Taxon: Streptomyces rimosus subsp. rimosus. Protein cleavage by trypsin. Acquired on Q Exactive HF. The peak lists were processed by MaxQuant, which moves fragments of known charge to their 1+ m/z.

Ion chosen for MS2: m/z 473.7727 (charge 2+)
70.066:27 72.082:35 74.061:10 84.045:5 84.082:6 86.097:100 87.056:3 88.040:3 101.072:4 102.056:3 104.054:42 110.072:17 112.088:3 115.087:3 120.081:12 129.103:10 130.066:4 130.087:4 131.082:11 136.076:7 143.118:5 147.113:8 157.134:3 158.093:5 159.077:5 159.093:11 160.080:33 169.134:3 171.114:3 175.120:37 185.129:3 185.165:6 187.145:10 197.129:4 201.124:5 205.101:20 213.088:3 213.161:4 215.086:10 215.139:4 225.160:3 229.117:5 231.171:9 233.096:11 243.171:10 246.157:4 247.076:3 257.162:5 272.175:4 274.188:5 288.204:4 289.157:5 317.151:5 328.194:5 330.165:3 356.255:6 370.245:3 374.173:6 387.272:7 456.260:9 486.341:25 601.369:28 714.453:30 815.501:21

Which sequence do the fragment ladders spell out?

The precursor, m/z 473.7727 with charge state 2+, has neutral mass 945.531 Da.

y series, read from the C-terminus, beginning at water plus a proton (19.018):
y1 175.120: +156.102 = R
y2 274.188: +99.068 = V
y3 387.272: +113.084 = L/I
y4 486.341: +99.069 = V
y5 601.369: +115.028 = D
y6 714.453: +113.084 = L/I
y7 815.501: +101.048 = T
Remaining mass between the last y ion and MH+: 131.04 = M

We match the spectrum to MTLDVLVR, calculated mass 945.532 Da. Caveat: nothing in these steps tells L from I.

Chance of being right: 0.99
Ion assignments: 72.082 = imm. V | 74.061 = imm. T | 86.097 = imm. L/I | 88.040 = imm. D | 104.054 = imm. M | 112.088 = imm. R-NH3 | 158.093 = y1-NH3 | 175.120 = y1 | 185.165 = internal-VL-CO | 187.145 = internal-TL-CO | 197.129 = internal-TL-H2O | 201.124 = internal-LD-CO | 205.101 = a2 | 213.161 = internal-VL | 215.086 = b2-H2O | 215.139 = internal-TL | 229.117 = internal-LD | 233.096 = b2 | 257.162 = y2-NH3 | 274.188 = y2 | 330.165 = internal-TLD | 370.245 = y3-NH3 | 387.272 = y3 | 486.341 = y4 | 601.369 = y5 | 714.453 = y6 | 815.501 = y7